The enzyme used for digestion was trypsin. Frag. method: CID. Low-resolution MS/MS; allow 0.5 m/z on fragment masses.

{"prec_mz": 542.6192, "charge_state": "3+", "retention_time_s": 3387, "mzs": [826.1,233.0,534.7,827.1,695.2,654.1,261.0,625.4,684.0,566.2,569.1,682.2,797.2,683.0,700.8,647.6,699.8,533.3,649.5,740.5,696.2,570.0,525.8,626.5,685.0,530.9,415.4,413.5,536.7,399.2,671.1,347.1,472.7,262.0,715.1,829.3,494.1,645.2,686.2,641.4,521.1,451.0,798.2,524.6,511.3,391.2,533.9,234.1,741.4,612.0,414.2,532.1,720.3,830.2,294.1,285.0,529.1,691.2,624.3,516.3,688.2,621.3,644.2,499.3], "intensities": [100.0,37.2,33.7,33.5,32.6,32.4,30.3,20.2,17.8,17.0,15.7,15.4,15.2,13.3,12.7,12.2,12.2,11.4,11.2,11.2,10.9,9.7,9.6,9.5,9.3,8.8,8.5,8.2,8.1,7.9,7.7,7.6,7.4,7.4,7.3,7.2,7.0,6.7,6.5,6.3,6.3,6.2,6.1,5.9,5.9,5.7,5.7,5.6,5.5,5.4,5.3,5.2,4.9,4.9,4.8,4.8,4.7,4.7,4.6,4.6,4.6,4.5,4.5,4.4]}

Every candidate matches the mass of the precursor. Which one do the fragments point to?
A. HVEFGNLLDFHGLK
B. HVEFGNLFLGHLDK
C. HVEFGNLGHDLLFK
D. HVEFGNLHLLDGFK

Choose B, HVEFGNLFLGHLDK. Counting the matched b and y ions gives 9 for A, 16 for B, 11 for C and 13 for D.

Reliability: near certain, 99%
Marked peaks:
472.7,b8^2+
494.1,y4-18
536.7,precursor-18^3+
569.1,y5
682.2,y6
684.0,b6
685.0,b6 M+1
695.2,y12^2+
740.5,b13^2+
797.2,b7
798.2,b7 M+1
829.3,y7
830.2,y7 M+1